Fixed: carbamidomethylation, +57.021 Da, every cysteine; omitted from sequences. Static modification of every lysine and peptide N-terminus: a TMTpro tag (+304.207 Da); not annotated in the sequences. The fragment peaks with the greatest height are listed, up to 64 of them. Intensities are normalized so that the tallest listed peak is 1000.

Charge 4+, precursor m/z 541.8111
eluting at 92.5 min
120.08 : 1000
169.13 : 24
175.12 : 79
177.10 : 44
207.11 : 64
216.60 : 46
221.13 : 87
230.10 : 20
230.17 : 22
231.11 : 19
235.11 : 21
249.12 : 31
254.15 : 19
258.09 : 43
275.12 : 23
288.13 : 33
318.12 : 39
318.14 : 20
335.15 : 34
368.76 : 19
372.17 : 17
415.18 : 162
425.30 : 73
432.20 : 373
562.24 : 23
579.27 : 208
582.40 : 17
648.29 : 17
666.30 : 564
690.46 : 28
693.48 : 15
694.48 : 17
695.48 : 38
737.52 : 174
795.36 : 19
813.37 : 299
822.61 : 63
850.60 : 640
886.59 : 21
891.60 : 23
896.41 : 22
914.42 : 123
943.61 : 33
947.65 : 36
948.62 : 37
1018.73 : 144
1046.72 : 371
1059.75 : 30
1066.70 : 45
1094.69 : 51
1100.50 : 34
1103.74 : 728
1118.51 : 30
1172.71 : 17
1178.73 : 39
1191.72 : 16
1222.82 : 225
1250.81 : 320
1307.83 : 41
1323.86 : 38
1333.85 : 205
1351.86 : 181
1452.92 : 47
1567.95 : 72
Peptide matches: {"KLPVGFTFSFPCR": "99%"}
Molecular formula: C90[13C]14H160N20[15N]4O23S; Theoretical neutral mass: 2163.2160 Da; Mass error: -0.3 ppm; Share of listed intensity explained: 89%; Backbone bonds with an ion: 12 of 12; Stretches of unproven order: none
Assigned peaks:
* 175.12 = y1
* 335.15 = y2
* 432.20 = y3
* 216.60 = y3++
* 579.27 = y4
* 666.30 = y5
* 813.37 = y6
* 914.42 = y7
* 1118.51 = y9
* 737.52 = b1
* 850.60 = b2
* 947.65 = b3
* 1046.72 = b4
* 1103.74 = b5
* 1250.81 = b6
* 1351.86 = b7
* 318.12 = y2-NH3
* 415.18 = y3-NH3
* 562.24 = y4-NH3
* 648.29 = y5-H2O
* 795.36 = y6-H2O
* 896.41 = y7-H2O
* 1100.50 = y9-H2O
* 1333.85 = b7-H2O
* 1567.95 = b9-H2O
* 822.61 = a2
* 1018.73 = a4
* 1222.82 = a6
* 1323.86 = a7
* 207.11 = int(FS-CO)
* 221.13 = int(FT-CO)
* 230.10 = int(PC-CO)
* 231.11 = int(FT-H2O)
* 235.11 = int(FS)
* 249.12 = int(FT)
* 254.15 = int(PVG)
* 258.09 = int(PC)
* 120.08 = immonium F

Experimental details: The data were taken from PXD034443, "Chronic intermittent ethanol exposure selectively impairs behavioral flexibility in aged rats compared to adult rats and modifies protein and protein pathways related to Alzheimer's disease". The specimen is from Rattus norvegicus. The sample: material: hippocampus; time: young adult (8 weeks old at start); tmt mix: ethanol gavage and water gavage rats; fraction: 6. Digestion was done with trypsin. The spectra were recorded on Q Exactive HF.